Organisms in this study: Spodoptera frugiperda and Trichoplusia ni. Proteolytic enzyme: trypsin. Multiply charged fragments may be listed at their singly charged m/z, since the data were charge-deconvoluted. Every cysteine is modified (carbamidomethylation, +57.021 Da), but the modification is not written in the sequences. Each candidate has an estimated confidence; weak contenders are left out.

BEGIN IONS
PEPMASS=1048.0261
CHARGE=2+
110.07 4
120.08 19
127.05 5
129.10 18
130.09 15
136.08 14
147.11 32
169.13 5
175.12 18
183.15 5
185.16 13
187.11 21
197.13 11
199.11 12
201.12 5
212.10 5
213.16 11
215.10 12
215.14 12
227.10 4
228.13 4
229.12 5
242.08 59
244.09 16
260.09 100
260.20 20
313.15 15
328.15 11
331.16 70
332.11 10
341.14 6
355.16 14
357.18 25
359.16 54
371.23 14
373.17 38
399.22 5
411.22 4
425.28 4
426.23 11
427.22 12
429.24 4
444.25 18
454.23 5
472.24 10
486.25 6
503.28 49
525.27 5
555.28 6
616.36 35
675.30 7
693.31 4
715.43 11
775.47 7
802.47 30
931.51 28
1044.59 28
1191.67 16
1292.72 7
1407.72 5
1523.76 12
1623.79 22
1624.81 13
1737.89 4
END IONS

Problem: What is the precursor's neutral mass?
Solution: Applying (m/z − 1.00728) × 2 yields 2094.038 Da.

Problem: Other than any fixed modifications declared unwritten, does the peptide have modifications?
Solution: No, none.

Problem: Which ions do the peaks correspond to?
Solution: 120.08 (immonium F) | 127.05 (b2-18) | 129.10 (y1-18) | 130.09 (y1-17) | 147.11 (y1) | 185.16 (internal VL-28) | 187.11 (internal SV) | 197.13 (internal LT-18) | 213.16 (internal VL) | 215.10 (internal DV) | 215.14 (internal LT) | 228.13 (internal IN) | 242.08 (b3-18) | 244.09 (internal NE) | 260.09 (b3) | 260.20 (y2) | 331.16 (a4) | 332.11 (internal TDD) | 341.14 (b4-18) | 357.18 (internal INE) | 359.16 (b4) | 371.23 (y3-18) | 444.25 (a5) | 454.23 (b5-18) | 472.24 (b5) | 486.25 (y4-17) | 503.28 (y4) | 555.28 (b6-18) | 616.36 (y5) | 715.43 (y6) | 802.47 (y7) | 931.51 (y8) | 1044.59 (y9) | 1191.67 (y10) | 1292.72 (y11) | 1407.72 (y12) | 1623.79 (y14) | 1624.81 (y14 isotope)

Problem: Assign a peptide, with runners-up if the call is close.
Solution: GSDVLTDDTFLESVINEIK (high)

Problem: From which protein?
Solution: Uncharacterized protein LOC118280607 isoform X1 (LOC118280607, A0A9R0DXV7, Spodoptera frugiperda), residues 506 to 524 (other genes whose proteins hold it: 1).

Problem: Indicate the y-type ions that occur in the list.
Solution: y1, y2, y4, y5, y6, y7, y8, y9, y10, y11, y12 and y14.